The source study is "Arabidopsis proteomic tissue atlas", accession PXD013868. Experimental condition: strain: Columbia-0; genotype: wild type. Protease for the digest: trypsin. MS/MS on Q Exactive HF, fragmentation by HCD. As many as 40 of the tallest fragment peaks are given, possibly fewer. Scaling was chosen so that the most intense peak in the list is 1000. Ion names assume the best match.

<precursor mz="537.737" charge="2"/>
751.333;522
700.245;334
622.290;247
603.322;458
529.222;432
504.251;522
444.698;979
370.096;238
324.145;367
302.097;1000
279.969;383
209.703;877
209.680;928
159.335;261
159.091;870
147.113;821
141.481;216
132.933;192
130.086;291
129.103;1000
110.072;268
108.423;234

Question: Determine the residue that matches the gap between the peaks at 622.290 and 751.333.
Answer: A gap of 129.043 fits glutamate (E), residue mass 129.043.

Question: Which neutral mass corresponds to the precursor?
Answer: By the relation M = (m/z − 1.00728) × 2, M is 1073.459 Da.

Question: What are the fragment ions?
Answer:
- y1, 147.113
- y5, 622.290
- y6, 751.333
- y7²⁺, 444.698
- b2, 324.145
- b5, 700.245
- y1-H2O, 129.103
- y1-NH3, 130.086
- parent-NH3²⁺, 529.222
- H immonium, 110.072
- W immonium, 159.091

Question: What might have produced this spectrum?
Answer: WHEC[Carbamidomethyl]SVEK
Confidence: confident
Alternative assignments: -

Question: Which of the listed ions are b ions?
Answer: b2 and b5.

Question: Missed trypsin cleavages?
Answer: No site was missed.

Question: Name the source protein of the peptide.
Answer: Adenylyl-sulfate kinase 1, chloroplastic (APK1, Q43295), residues 83 to 90 (other genes whose proteins hold it: 2).

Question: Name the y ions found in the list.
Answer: y1, y5, y6 and y7.